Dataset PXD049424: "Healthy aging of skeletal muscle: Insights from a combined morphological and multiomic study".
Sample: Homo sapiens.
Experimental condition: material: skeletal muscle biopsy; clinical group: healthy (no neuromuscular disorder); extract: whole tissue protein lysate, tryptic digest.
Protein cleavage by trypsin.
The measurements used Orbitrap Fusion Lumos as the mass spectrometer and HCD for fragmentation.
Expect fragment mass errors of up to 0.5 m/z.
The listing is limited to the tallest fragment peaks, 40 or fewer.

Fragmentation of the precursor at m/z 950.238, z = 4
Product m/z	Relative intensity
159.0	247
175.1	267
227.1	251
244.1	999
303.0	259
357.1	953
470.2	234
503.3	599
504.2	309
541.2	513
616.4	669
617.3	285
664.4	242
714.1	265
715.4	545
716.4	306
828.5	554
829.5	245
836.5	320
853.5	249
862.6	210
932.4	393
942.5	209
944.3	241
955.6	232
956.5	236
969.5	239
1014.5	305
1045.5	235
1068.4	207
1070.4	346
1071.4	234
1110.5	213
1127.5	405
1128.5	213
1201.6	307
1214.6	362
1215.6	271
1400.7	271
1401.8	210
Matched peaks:
244.1,b2
357.1,b3
616.4,y5
503.3,y4
828.5,y7
715.4,y6
541.2,b5
1127.5,y10
1214.6,y11
716.4,y6 isotope
617.3,y5 isotope
1215.6,y11 isotope
1400.7,y13
175.1,y1
303.0,y2
227.1,b2-NH3
829.5,y7 isotope
956.5,y8
470.2,b4
1110.5,y32³⁺ or y10-NH3
1128.5,y10 isotope
1401.8,y13 isotope
Top candidate: DQLLAIN(deam)GVSC(cam)TNLSHASAMSLIDASGNQLVLTVQR (low); or DQLLAINGVSC(cam)TNLSHASAMSLIDASGNQLVLTVQR as its M+1 isotope (very low); or DQLLAINGVSC(cam)TN(deam)LSHASAMSLIDASGNQLVLTVQR (very low)
Protein match: Synaptopodin 2-like protein (SYNPO2L, Q9H987)
Species: Homo sapiens
Measured neutral mass: 3796.923 Da